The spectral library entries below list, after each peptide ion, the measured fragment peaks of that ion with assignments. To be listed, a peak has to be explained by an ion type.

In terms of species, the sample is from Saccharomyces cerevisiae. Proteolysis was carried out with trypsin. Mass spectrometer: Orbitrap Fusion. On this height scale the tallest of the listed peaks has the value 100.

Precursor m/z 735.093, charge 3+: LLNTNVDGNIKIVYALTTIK
(188.104) 8 "int NT-CO"
(199.180) 100 "a2"
(216.097) 29 "int NT"
(227.175) 29 "b2"
(228.134) 9 "int LN"
(330.141) 7 "int NTN"
(341.218) 19 "b3"
(361.246) 14 "y3"
(462.295) 18 "y4"
(575.368) 11 "y5"
(646.410) 11 "y6"
(717.440) 17 "y13²⁺"
(774.953) 14 "y14²⁺"
(824.486) 17 "y15²⁺"
(881.513) 24 "y16²⁺"
(908.544) 31 "y8"
(932.038) 38 "y17²⁺"
(980.542) 35 "y18-NH3²⁺"
(989.055) 72 "y18²⁺"
(1021.633) 33 "y9"
(1036.578) 8 "y19-H2O²⁺"
(1045.594) 14 "y19²⁺"
(1149.718) 25 "y10"
(1433.870) 11 "y13"
(1548.895) 12 "y14"
How sure: near certain

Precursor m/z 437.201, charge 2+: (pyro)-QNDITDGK
(129.102) 30 "y1-H2O"
(130.086) 24 "y1-NH3"
(147.112) 17 "y1"
(186.123) 14 "y2-H2O"
(187.107) 5 "y2-NH3"
(198.087) 4 "a2"
(204.134) 100 "y2"
(208.071) 4 "b2-H2O"
(209.055) 6 "b2-NH3"
(215.139) 3 "int IT"
(217.080) 3 "int TD"
(226.082) 32 "b2"
(301.150) 6 "y3-H2O"
(315.660) 5 "y6-H2O²⁺"
(319.161) 38 "y3"
(323.098) 20 "b3-H2O"
(324.084) 10 "b3-NH3"
(341.109) 31 "b3"
(402.193) 17 "y4-H2O"
(420.209) 89 "y4"
(533.291) 10 "y5"
(630.308) 9 "y6-H2O"
(648.319) 7 "y6"
How sure: near certain